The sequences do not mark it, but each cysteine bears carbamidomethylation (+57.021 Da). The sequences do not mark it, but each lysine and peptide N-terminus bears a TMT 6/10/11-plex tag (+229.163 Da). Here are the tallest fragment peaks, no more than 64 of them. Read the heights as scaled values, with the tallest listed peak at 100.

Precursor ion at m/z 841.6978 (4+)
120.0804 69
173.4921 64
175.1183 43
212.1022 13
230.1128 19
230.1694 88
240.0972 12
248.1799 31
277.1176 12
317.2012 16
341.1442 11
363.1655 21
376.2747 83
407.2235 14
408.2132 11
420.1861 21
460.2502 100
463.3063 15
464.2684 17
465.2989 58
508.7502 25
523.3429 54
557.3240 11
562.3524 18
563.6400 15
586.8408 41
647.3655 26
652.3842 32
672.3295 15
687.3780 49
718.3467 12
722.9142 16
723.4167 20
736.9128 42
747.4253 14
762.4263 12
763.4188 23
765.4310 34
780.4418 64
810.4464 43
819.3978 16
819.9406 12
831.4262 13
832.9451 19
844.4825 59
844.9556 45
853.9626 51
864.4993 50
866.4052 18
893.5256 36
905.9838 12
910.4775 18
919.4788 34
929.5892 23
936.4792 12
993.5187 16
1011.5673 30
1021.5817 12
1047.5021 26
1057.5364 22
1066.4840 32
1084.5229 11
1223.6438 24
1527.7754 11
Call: KRADGAN[Deamidated]SNVFSMFEQTQIQEFK (prob. 95%)
Chemical formula: C140[13C]12H238N35[15N]3O45S | Intensity explained: 50% | Cleavages seen: 14 of 22 | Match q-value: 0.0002 | Protein's organism: Sus scrofa | Residues the ladder does not order: K1-D4, G5-N7, S8-N9, F14-E15, Q16-T17
Matched peaks: 120.08 = immonium F; 212.10 = internal QT-18; 230.11 = internal QT; 230.17 = intact tag; 277.12 = internal FE; 376.27 = y1; 465.30 = b4^2; 523.34 = y2; 586.84 = b7^2; 652.38 = y3; 687.38 = b9^2; 736.91 = b10^2; 762.43 = y4-18; 763.42 = y4-17; 780.44 = y4; 810.45 = b11^2; 844.96 = b12-18^2; 853.96 = b12^2; 893.53 = y5; 910.48 = b13-18^2; 919.48 = b13^2; 929.59 = b4; 1021.58 = y6; 1057.54 = b15^2

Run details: The sample material stems from Sus scrofa domesticus. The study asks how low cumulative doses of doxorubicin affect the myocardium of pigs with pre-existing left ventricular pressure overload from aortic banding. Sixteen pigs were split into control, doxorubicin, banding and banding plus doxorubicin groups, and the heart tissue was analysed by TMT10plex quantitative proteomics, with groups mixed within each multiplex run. Experimental condition: strain: Large White; material: myocardial tissue. Proteins were digested with trypsin. Acquisition: HCD on Orbitrap Fusion.